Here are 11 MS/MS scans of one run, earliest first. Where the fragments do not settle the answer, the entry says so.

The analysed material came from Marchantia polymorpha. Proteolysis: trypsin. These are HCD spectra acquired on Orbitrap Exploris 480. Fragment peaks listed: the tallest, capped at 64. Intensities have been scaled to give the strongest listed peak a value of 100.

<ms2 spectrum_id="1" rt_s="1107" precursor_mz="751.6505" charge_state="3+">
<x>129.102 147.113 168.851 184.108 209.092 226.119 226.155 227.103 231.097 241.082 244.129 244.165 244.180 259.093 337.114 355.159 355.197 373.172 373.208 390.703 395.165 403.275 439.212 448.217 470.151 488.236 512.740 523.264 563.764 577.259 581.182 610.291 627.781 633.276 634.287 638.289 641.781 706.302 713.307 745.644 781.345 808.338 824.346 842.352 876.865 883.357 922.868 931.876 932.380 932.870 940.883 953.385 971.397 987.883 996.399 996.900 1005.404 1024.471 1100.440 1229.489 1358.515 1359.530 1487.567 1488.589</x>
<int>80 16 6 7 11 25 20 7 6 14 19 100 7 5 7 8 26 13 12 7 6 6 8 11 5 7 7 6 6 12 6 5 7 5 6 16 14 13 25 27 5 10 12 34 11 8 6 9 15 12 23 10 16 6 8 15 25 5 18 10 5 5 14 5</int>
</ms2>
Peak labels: y1 +K (147.113) | y2 +P (244.165) | y3 +E (373.208) | y4 +D (488.236) | y7 +N(-17.03)GA (713.307) | y8 +E (842.352) | y9 +E (971.397) | y10 +E (1100.440) | y11 +E (1229.489) | y12 +E (1358.515) | y13 +E (1487.567) | y14(2+) +K (808.338) | y15(2+) +H (876.865) | b2 +DK (244.129) | b3 +E (373.172) | b5 +QH (638.289) | b7(2+) +KE (448.217) | b8 +E (1024.471) | b8(2+) (512.740) | b9(2+) +E (577.259) | b10(2+) +E (641.781) | b11(2+) +E (706.302) | b15(2+) (883.357) | b16(2+) +D (940.883) | b17(2+) +E (1005.404) | y1-18 (129.102) | y2-18 (226.155) | y3-18 (355.197) | y8-18 (824.346) | y9-18 (953.385) | y16-17(2+) (932.380) | b2-18 (226.119) | b2-17 (227.103) | b3-18 (355.159) | b7-18(2+) (439.212) | b16-18(2+) (931.876) | b17-18(2+) (996.399) | a5 (610.291) | precursor-18(3+) (745.644) | int(EE-28) (231.097) | int(EE-18) (241.082) | int(EE) (259.093) | int(EQH) (395.165) | int(KEQH) (523.264) | b17-18(2+) iso1 (996.900)
Candidates, best first:
1. DKEQHKEEEEEEN(-17.03)GADEPK (fair)

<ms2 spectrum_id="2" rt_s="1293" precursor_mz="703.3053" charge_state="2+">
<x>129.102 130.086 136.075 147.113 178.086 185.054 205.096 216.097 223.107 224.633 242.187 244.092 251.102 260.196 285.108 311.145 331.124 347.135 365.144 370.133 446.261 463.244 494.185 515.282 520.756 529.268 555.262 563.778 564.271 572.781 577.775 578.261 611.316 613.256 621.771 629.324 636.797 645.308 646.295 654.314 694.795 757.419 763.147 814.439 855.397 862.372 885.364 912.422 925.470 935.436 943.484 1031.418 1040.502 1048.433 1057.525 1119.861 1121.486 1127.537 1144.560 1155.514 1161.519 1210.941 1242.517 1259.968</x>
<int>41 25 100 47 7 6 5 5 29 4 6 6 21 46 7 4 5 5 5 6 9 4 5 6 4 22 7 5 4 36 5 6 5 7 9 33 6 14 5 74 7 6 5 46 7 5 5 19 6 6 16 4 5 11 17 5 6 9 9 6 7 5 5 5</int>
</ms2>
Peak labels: y1 +K (147.113) | y2 +L (260.196) | y4 +GE (446.261) | y5 +S(+79.97) (613.256) | y7 +KN (855.397) | y8 +G (912.422) | y10 +NE (1155.514) | y10(2+) (578.261) | y11 +S (1242.517) | y11(2+) (621.771) | b2 +YS (251.102) | b3 +N (365.144) | b4 +E (494.185) | y1-18 (129.102) | y1-17 (130.086) | y2-18 (242.187) | y5-98 (515.282) | y6-98 (629.324) | y7-98 (757.419) | y8-98 (814.439) | y9-98 (943.484) | y10-98 (1057.525) | y10-98(2+) (529.268) | y11-98 (1144.560) | y11-98(2+) (572.781) | b3-18 (347.135) | b8-98 (862.372) | b10-98 (1048.433) | b11-98 (1161.519) | a2 (223.107) | precursor-98(2+) (654.314) | precursor-17(2+) (694.795) | int(NE-28) (216.097) | int(NE) (244.092) | int(SNE) (331.124) | immonium Y (136.075)
Candidates, best first:
1. YSNEGKNS(+79.97)GELK (firm)
Chemical formula: C55H89N16O25P | Explained intensity: 82% | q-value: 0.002

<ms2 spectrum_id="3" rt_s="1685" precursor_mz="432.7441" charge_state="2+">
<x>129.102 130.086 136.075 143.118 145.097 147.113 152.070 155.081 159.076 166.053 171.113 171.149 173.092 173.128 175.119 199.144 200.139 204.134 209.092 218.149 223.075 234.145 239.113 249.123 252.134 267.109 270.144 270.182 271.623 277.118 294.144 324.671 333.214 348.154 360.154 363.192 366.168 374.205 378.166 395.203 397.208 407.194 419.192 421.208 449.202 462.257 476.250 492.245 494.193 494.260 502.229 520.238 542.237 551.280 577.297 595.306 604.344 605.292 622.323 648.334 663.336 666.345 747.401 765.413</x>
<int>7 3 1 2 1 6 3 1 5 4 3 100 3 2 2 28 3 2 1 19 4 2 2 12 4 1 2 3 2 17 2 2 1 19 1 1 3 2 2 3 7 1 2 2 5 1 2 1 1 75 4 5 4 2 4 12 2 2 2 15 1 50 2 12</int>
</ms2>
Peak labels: y1 +K (147.113) | y2 +A (218.149) | y4 +P(+15.99)Y (494.260) | y5 +T (595.306) | y6 +A (666.345) | y7 +V (765.413) | b2 +VV (199.144) | b3 +A (270.182) | y1-18 (129.102) | y1-17 (130.086) | y2-18 (200.139) | y4-18 (476.250) | y5-18 (577.297) | y6-18 (648.334) | y6-18(2+) (324.671) | y7-18 (747.401) | y7-18(2+) (374.205) | a2 (171.149) | int(VA-28) (143.118) | int(AT-28) (145.097) | int(AT-18) (155.081) | int(VA) (171.113) | int(AT) (173.092) | int(P(+15.99)Y-28) (249.123) | int(P(+15.99)Y) (277.118) | int(P(+15.99)YA) (348.154) | int(TP(+15.99)Y-18) (360.154) | int(TP(+15.99)Y) (378.166) | int(ATP(+15.99)Y) (449.202) | immonium Y (136.075)
Candidates, best first:
1. VVATP(+15.99)YAK (tentative)

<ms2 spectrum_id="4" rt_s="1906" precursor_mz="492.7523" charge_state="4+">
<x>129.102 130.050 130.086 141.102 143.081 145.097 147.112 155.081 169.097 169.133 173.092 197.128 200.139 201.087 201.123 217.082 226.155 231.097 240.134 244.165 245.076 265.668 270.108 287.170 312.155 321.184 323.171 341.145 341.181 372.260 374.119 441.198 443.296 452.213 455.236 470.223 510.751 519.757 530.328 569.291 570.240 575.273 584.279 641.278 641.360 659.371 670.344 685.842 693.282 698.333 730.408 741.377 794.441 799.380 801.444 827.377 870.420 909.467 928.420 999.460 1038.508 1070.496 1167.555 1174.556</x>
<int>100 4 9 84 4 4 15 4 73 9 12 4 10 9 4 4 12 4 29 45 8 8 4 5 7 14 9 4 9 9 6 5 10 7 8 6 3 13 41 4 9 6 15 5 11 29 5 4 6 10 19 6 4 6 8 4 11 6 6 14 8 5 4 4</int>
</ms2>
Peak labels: y1 +K (147.112) | y2 +P (244.165) | y3 +K (372.260) | y4 +A (443.296) | y5 +S (530.328) | y5(2+) (265.668) | y6 +E (659.371) | y7 +A (730.408) | y8 +A (801.444) | y11 +DEE (1174.556) | y13(2+) +PV (685.842) | b2 +(+26.02)-AA (169.097) | b3 +A (240.134) | b4 +T (341.181) | b5 +E (470.223) | b8 +KPV (794.441) | b9 +D (909.467) | b9(2+) (455.236) | b10 +E (1038.508) | b10(2+) (519.757) | b11 +E (1167.555) | b11(2+) (584.279) | y1-18 (129.102) | y1-17 (130.086) | y2-18 (226.155) | y6-18 (641.360) | y6-18(2+) (321.184) | y14-17(2+) (741.377) | b4-18 (323.171) | b5-18 (452.213) | b10-18(2+) (510.751) | b11-18(2+) (575.273) | a2 (141.102) | int(AA) (143.081) | int(AT-28) (145.097) | int(AT-18) (155.081) | int(PV-28) (169.133) | int(AT) (173.092) | int(PV) (197.128) | int(AK) (200.139) | int(EA) (201.087) | int(ES) (217.082) | int(TE) (231.097) | int(DE) (245.076) | int(SAK) (287.170) | int(PVD) (312.155) | int(DEE) (374.119) | int(PVDE) (441.198) | int(PVDEE) (570.240) | int(PVDEEA) (641.278)
Candidates, best first:
1. (+26.02)-AAATEKPVDEEAAESAKPK (fair)

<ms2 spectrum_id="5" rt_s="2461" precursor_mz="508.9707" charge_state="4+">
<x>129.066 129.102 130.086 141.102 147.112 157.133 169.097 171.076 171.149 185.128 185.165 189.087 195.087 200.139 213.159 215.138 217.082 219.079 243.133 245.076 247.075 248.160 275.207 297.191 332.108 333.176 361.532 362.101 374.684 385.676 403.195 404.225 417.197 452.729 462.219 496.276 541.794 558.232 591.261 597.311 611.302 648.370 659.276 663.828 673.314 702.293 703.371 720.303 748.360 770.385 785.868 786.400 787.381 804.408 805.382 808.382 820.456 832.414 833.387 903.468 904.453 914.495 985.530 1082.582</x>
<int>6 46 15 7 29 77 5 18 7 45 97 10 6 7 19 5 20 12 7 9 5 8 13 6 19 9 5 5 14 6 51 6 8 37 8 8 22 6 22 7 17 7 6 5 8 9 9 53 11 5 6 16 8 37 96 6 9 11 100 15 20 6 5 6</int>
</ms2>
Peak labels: y1 +K (147.112) | y2 +K (275.207) | y6 (673.314) | y7 +L (786.400) | y8 +K (914.495) | y9 +A (985.530) | y10 +P (1082.582) | y10(2+) (541.794) | y10(3+) (361.532) | y12(2+) +DE (663.828) | y14(2+) +DE (785.868) | b2 +TD (217.082) | b3 +D (332.108) | y1-18 (129.102) | y1-17 (130.086) | y11-18(2+) (597.311) | a2 (189.087)
Candidates, best first:
1. TDDMDEDEPAKLEN(-17.03)GDKK (fair)

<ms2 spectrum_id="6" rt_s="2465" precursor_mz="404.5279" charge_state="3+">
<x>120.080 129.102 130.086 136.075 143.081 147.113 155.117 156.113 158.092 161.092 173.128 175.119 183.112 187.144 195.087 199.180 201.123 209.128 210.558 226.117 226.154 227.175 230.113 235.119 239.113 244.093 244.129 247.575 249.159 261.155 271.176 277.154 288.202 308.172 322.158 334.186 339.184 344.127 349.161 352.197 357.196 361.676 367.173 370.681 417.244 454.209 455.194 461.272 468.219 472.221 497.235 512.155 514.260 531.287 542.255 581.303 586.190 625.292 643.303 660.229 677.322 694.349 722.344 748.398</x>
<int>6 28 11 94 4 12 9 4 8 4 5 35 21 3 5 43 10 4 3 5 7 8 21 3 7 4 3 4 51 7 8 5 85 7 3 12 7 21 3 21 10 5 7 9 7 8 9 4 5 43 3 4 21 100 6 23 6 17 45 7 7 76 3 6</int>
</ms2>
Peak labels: y1 +R (175.119) | y2 +L (288.202) | y4 +E(-18.01)D (514.260) | y5 +E (643.303) | y5(2+) (322.158) | y6(2+) +P (370.681) | b2 +KP (226.154) | b3 +M (357.196) | b4 +D (472.221) | y1-17 (158.092) | y2-17 (271.176) | y4-17 (497.235) | y5-18 (625.292) | y6-18 (722.344) | y6-18(2+) (361.676) | b2-17 (209.128) | b3-18 (339.184) | b4-18 (454.209) | b4-17 (455.194) | int(PMD) (344.127)
Candidates, best first:
1. KPMDPEE(-18.01)DLR (tentative)
2. KPMDPEED(-18.01)LR (tentative)
Protein match: dynamin GTPase (AXG93_1838s1110, A0A176WGT2) | Location: 758-767

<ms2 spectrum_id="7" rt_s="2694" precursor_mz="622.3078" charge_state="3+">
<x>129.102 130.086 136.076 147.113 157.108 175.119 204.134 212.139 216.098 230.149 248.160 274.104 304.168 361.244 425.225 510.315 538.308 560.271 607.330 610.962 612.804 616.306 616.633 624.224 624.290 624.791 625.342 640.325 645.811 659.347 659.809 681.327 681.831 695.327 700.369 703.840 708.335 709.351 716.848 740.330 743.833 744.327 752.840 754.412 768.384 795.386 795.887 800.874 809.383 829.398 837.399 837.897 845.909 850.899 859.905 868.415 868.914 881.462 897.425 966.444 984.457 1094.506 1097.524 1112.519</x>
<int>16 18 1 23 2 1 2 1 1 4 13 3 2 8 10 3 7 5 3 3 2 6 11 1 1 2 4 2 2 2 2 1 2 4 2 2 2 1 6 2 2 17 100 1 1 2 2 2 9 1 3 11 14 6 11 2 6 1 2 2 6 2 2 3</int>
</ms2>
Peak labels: no ion series assigned
Candidates, best first: unknown

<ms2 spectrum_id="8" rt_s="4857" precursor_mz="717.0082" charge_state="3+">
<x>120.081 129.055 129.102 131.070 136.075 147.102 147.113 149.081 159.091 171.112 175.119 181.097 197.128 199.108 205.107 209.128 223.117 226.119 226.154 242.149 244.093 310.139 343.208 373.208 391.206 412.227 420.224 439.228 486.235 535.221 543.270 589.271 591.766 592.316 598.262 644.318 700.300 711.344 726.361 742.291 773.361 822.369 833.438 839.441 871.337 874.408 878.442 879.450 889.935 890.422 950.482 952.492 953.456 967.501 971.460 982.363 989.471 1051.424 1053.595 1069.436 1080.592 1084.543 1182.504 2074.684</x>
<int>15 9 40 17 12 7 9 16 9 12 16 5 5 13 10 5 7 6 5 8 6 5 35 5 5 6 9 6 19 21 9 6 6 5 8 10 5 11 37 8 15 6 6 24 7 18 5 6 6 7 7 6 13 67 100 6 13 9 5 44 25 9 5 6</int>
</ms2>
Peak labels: y1 +R (175.119) | y3 +PA (343.208) | y6 +TMS(+79.97) (742.291) | y7 +E (871.337) | y9 +PT (1069.436) | y9(2+) (535.221) | y10(2+) +I (591.766) | b2 +KP (226.154) | b7 (726.361) | b8 +L (839.441) | b8(2+) (420.224) | b9 +Q (967.501) | b10 +I (1080.592) | y4-98 (412.227) | y5-98 (543.270) | y6-98 (644.318) | y7-98 (773.361) | y8-98 (874.408) | y9-98 (971.460) | y9-18 (1051.424) | y9-98(2+) (486.235) | y10-98 (1084.543) | b2-17 (209.128) | b9-17 (950.482) | int(PT-28) (171.112) | int(PT-18) (181.097) | int(PT) (199.108) | int(LQ) (242.149) | int(PPGTMN) (598.262)
Candidates, best first:
1. KPPGTMNLQIPTETMS(+79.97)PAR (firm)
Chemical formula: C88H150N25O31PS2 | Explained intensity: 65% | Protein match: SH3 domain-containing protein (AXG93_909s1190, A0A176VEG8) | Location: 40-58

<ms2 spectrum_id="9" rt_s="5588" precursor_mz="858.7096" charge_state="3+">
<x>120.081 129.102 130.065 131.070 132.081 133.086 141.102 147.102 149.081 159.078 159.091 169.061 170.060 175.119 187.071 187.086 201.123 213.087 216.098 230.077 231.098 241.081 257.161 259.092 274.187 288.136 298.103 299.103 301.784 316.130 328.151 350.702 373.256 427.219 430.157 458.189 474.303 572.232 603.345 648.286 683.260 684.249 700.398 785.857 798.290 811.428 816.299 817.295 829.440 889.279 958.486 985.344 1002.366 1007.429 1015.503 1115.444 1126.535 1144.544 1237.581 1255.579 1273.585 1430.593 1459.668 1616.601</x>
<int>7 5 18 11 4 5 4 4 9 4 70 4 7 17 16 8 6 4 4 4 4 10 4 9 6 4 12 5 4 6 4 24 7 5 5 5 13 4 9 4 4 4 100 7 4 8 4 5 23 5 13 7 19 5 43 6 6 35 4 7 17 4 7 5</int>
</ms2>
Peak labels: y1 +R (175.119) | y2 +V (274.187) | y3 +V (373.256) | y4 +T (474.303) | y5 +E (603.345) | y6 +P (700.398) | y6(2+) (350.702) | y7 +E (829.440) | y8 +E (958.486) | y9 +G (1015.503) | y10 +E (1144.544) | y11 +E (1273.585) | y12 +W (1459.668) | b4 (458.189) | b7 +DQD (816.299) | b9 +AD (1002.366) | b10 +L (1115.444) | y2-17 (257.161) | y7-18 (811.428) | y10-18 (1126.535) | y11-18 (1255.579) | b6-18 (683.260) | b6-17 (684.249) | b7-18 (798.290) | b9-17 (985.344) | a2 (201.123) | int(DA-28) (159.078) | int(DA) (187.071) | int(ET-18) (213.087) | int(N(+0.98)N) (230.077) | int(ET) (231.098) | int(EE-18) (241.081) | int(EE) (259.092) | int(WE-28) (288.136) | int(WE) (316.130) | int(PET) (328.151) | int(PETV) (427.219) | int(DQDA) (430.157) | immonium W (159.091)
Candidates, best first:
1. LN(+0.98)NDDQDADLWEEGEEPETVVR (tentative)
2. LNN(+0.98)DDQDADLWEEGEEPETVVR (speculative)
3. LNNDDQ(+0.98)DADLWEEGEEPETVVR (speculative)
Protein match: Putative rRNA methyltransferase (AXG93_1774s1070, A0A176W1Q6) | Location: 520-541

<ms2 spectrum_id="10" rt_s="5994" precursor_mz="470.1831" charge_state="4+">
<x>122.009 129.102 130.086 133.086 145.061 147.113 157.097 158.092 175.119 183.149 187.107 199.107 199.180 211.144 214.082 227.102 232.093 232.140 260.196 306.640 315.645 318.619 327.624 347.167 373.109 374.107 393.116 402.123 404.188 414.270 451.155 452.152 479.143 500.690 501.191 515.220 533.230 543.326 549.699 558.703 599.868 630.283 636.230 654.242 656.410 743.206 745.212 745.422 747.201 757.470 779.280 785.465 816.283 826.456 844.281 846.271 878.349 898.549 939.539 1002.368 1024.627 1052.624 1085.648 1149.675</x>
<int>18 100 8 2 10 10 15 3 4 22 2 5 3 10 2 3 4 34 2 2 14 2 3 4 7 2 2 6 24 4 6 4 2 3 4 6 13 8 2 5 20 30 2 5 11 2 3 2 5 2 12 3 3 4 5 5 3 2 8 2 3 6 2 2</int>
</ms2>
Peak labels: y1 +R (175.119) | y2 +G (232.140) | y3 +D (347.167) | y4 +G (404.188) | y5 +E (533.230) | y6 +P (630.283) | y6(2+) (315.645) | y7 +C(+45.99) (779.280) | y8 +V (878.349) | b2 +GV (157.097) | y1-17 (158.092) | y5-18 (515.220) | y6-18(2+) (306.640) | a2 (129.102) | int(SG) (145.061) | int(VS) (187.107) | int(PE-28) (199.107) | int(SGS-18) (214.082) | int(PE) (227.102) | int(SGS) (232.093)
Candidates, best first:
1. GVSGSC(+45.99)NIDVVC(+45.99)PEGDGR + a sodium ion in place of a proton (+21.982 Da) (site open) (good)
Protein match: Protease 1 (P15636) | Location: 206-223

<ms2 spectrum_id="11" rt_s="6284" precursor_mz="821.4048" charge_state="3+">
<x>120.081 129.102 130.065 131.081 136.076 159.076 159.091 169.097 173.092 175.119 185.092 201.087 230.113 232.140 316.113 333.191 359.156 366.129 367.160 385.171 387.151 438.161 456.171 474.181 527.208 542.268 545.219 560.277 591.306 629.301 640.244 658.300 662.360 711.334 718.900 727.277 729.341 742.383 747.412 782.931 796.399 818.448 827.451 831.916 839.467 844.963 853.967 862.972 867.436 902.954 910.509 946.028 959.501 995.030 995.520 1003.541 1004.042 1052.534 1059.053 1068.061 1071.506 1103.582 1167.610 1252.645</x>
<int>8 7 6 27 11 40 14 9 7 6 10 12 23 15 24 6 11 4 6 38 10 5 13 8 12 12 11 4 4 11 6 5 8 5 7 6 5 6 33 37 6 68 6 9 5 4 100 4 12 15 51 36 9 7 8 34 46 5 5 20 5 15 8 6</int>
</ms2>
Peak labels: y1 +R (175.119) | y2 +G (232.140) | y6 (560.277) | y7 +S(+79.97) (727.277) | y15(2+) (796.399) | y16(2+) +A (831.916) | y17(2+) +A (867.436) | y18(2+) +A (902.954) | y19(2+) +L (959.501) | y21(2+) +DA (1052.534) | b2 +SA (159.076) | b3 +A (230.113) | b4 +E (359.156) | b5 +D (474.181) | b6 +A (545.219) | b7 +L (658.300) | b8 +A (729.341) | y6-18 (542.268) | y7-98 (629.301) | y8-98 (742.383) | y12-98 (1167.610) | y13-98(2+) (662.360) | y14-98(2+) (718.900) | y15-98(2+) (747.412) | y16-98(2+) (782.931) | y17-98(2+) (818.448) | y18-98(2+) (853.967) | y19-98(2+) (910.509) | y20-98(2+) (946.028) | y21-98(2+) (1003.541) | y22-98(2+) (1068.061) | y23-98(2+) (1103.582) | b5-18 (456.171) | b6-18 (527.208) | a2 (131.081) | int(AE-28) (173.092) | int(PS) (185.092) | int(AE) (201.087) | int(AED) (316.113) | int(AAED) (387.151) | y21-98(2+) iso1 (1004.042)
Candidates, best first:
1. SAAEDALAAAGIRPSQILS(+79.97)PSGSGR (tentative)
2. SAAEDALAAAGIRPSQILSPSGS(+79.97)GR (speculative)
3. SAAEDALAAAGIRPSQILSPS(+79.97)GSGR (speculative)
Protein match: non-specific serine/threonine protein kinase (AXG93_2587s1380, A0A176WSA1) | Location: 52-76